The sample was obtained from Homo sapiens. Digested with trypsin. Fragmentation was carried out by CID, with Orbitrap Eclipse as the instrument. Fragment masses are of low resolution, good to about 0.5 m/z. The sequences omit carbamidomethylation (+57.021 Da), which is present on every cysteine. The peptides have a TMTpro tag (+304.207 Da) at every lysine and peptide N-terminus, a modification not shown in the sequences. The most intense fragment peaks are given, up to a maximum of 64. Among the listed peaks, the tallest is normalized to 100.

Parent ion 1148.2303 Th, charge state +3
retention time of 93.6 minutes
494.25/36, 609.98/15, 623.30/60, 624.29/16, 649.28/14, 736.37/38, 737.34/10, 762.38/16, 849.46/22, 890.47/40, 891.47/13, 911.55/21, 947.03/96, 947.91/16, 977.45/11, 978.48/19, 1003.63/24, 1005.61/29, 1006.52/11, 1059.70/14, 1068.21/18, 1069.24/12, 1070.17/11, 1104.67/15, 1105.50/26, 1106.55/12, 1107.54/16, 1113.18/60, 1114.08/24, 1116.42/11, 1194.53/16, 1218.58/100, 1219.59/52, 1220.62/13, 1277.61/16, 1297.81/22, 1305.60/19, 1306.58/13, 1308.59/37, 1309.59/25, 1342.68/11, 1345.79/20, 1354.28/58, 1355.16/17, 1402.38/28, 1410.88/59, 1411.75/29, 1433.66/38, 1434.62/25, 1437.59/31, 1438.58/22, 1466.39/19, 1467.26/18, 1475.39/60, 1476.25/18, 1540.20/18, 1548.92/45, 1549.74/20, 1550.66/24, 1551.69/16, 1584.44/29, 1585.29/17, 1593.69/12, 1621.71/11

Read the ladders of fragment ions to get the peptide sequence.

A precursor at m/z 1148.2303 with charge 3+ means a neutral mass of 3441.669 Da.

From the C-terminus, the y series, with water plus one proton (19.018) as its origin:
y ion 494.25: +475.23 = a stretch of undetermined residues
y ion 623.30: +129.05 = E
y ion 736.37: +113.07 = L/I
y ion 849.46: +113.09 = L/I
y ion 978.48: +129.02 = E
y ion 1107.54: +129.06 = E
y ion 1194.53: +86.99 = S
y ion 1308.59: +114.06 = N
y ion 1437.59: +129.00 = E
y ion 1550.66: +113.07 = L/I
y ion 1621.71: +71.05 = A
What remains between the final y ion and the whole peptide (MH+)? 1820.97 = a stretch of undetermined residues

b ladder as read from the N-terminus, with a proton (1.007) as the base:
b ion 649.28: +648.27 = a stretch of undetermined residues
b ion 762.38: +113.10 = L/I
b ion 890.47: +128.09 = Q
b ion 977.45: +86.98 = S
b ion 1105.50: +128.05 = Q
b ion 1218.58: +113.08 = L/I
b ion 1305.60: +87.02 = S
b ion 1433.66: +128.06 = Q
b ion 1593.69: +160.03 = C(+57.02)

From b 1593.69, y 1621.71 and the neutral mass: 228.28 = a gap consistent with D + L/I, or E + V, or M + P, or N + N

Together the steps give <gap 648.27>LQSQLSQC<gap 228.28>ALENSEELLE<gap 475.23>, with each open stretch written as its mass. Any L could be I.

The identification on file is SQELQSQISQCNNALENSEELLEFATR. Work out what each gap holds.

648.27: [TMTpro]-SQE, 648.340 by calculation
228.28: NN, 228.086 by calculation
475.23: FATR, 475.254 by calculation
Calculated mass 3441.664 Da; observed 3441.669 Da.

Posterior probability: 99%
Peak assignments:
m/z 1218.58: b8
m/z 947.03: b14^2+
m/z 1113.18: y19^2+
m/z 623.30: y5
m/z 1475.39: b23^2+
m/z 1410.88: b22^2+
m/z 1354.28: b21^2+
m/z 1219.59: b8 M+1
m/z 1548.92: b24^2+
m/z 890.47: b5
m/z 736.37: y6
m/z 1433.66: b10
m/z 1308.59: y11
m/z 494.25: y4
m/z 1437.59: y12
m/z 1005.61: y17^2+
m/z 1584.44: b25^2+
m/z 1105.50: b7
m/z 1309.59: y11 M+1
m/z 1434.62: b10 M+1
m/z 1550.66: y13
m/z 1003.63: b15^2+
m/z 849.46: y7
m/z 1297.81: b20^2+
m/z 1438.58: y12 M+1
m/z 911.55: b13^2+
m/z 978.48: y8
m/z 1466.39: b23-H2O^2+
m/z 1305.60: b9
m/z 1068.21: b16^2+
m/z 1194.53: y10
m/z 762.38: b4
m/z 624.29: y5 M+1
m/z 1551.69: y13 M+1
m/z 1107.54: y9
m/z 609.98: b8^2+
m/z 649.28: b3
m/z 1306.58: b9 M+1
m/z 891.47: b5 M+1
m/z 1106.55: b7 M+1
m/z 1593.69: b11
m/z 977.45: b6
m/z 1621.71: y14
m/z 737.34: y6 M+1